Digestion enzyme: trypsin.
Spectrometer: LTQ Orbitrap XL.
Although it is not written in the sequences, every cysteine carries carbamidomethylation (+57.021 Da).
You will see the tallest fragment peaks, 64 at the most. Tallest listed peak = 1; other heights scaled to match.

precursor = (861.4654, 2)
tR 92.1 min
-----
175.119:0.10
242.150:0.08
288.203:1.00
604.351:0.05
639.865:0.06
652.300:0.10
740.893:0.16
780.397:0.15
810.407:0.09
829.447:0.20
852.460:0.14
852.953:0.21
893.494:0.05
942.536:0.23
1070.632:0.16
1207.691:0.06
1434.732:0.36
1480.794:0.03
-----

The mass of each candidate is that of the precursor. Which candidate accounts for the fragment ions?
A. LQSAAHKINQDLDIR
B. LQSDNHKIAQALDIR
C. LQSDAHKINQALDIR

C, peptide LQSDAHKINQALDIR. Matched b and y ions stand at 6 for A, 7 for B and 15 for C.

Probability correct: 0.99
Marked peaks: y2 = 288.203, b13 = 1434.732, y8 = 942.536, precursor-NH3^2+ = 852.953, y7 = 829.447, y13^2+ = 740.893, y9 = 1070.632, b7 = 780.397, precursor-H2O^2+ = 852.460, y1 = 175.119, b6 = 652.300, b2 = 242.150, y11^2+ = 639.865, y10 = 1207.691, b8 = 893.494, y10^2+ = 604.351, y13 = 1480.794